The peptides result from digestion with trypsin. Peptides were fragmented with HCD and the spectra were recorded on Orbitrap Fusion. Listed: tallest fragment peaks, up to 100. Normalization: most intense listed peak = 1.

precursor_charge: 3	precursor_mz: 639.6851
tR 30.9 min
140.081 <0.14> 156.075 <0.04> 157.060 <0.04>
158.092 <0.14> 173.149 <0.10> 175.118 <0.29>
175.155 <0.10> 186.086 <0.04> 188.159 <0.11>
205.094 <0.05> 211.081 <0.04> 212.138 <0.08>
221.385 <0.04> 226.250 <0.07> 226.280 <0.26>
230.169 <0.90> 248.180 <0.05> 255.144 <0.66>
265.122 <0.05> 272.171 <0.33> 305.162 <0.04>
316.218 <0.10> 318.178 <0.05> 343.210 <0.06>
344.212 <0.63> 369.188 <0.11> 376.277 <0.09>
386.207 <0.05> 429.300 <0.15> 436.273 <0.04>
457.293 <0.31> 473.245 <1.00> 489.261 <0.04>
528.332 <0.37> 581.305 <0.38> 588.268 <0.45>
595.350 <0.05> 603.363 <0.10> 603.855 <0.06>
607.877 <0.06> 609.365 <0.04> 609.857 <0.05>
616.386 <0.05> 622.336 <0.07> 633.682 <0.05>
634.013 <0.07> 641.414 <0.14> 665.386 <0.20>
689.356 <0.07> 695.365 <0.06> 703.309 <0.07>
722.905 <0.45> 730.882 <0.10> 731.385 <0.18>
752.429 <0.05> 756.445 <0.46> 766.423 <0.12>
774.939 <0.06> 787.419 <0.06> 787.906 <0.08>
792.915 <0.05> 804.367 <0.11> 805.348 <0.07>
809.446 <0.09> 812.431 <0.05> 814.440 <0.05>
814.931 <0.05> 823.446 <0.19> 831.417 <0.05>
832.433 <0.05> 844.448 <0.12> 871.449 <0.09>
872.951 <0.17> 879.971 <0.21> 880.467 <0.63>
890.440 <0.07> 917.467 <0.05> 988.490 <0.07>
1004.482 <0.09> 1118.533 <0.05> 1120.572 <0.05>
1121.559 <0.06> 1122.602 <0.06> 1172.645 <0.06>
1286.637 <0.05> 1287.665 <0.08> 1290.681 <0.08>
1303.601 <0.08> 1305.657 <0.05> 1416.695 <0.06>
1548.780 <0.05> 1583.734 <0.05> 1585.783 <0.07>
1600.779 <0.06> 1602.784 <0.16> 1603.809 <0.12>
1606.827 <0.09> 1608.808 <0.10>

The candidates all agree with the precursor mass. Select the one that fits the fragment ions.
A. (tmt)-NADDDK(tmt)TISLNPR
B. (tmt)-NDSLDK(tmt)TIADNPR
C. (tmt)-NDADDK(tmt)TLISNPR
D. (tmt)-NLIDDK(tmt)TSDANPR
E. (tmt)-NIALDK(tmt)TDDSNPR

E = (tmt)-NIALDK(tmt)TDDSNPR.

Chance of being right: 0.99
Assignments: y4 473.245 | cleaved tag 230.169 | y2-NH3 255.144 | b1 344.212 | b5 756.445 | b9²⁺ 722.905 | y5 588.268 | y8²⁺ 581.305 | b3 528.332 | y2 272.171 | b2 457.293 | y1 175.118 | b8²⁺ 665.386 | b11²⁺ 823.446 | a2 429.300 | y1-NH3 158.092 | b4 641.414 | b10²⁺ 766.423 | y3-NH3 369.188 | a1 316.218 | y11²⁺ 730.882 | y6 703.309 | prec-NH3³⁺ 634.013 | y12²⁺ 787.419 | y10²⁺ 695.365 | b7²⁺ 607.877 | b11-H2O²⁺ 814.440 | y3 386.207 | b11-NH3²⁺ 814.931 | prec-H2O³⁺ 633.682